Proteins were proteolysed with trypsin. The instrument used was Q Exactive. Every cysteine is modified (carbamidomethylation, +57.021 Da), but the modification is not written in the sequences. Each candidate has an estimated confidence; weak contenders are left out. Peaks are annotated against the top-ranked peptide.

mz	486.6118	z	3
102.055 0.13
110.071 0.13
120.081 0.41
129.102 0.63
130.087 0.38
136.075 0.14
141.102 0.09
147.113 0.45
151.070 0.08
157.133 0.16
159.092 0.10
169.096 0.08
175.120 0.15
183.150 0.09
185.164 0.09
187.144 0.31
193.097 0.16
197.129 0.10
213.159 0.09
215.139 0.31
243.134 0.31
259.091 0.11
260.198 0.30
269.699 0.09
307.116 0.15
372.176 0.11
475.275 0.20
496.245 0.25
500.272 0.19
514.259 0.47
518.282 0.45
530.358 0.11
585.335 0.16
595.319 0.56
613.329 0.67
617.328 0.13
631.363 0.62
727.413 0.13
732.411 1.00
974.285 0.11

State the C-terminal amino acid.
The residue is lysine (K).

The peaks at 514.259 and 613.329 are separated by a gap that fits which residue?
The residue mass of valine (V) is 99.068, which matches the gap of 99.070.

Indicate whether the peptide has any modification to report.
No modification to report.

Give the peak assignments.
{"147.113": "y(1)", "260.198": "y(2)", "518.282": "y(4)", "631.363": "y(5)", "732.411": "y(6)", "243.134": "b(2)", "514.259": "b(4)", "613.329": "b(5)", "129.102": "y(1)-H2O", "130.087": "y(1)-NH3", "500.272": "y(4)-H2O", "496.245": "b(4)-H2O", "595.319": "b(5)-H2O", "102.055": "a(1)", "215.139": "a(2)", "585.335": "a(5)", "185.164": "internal VL-CO", "213.159": "internal VL", "259.091": "internal EE", "372.176": "internal LEE"}

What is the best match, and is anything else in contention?
EIRDVLTLEELK (near certain, 99%)

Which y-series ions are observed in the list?
y1, y2, y4, y5 and y6.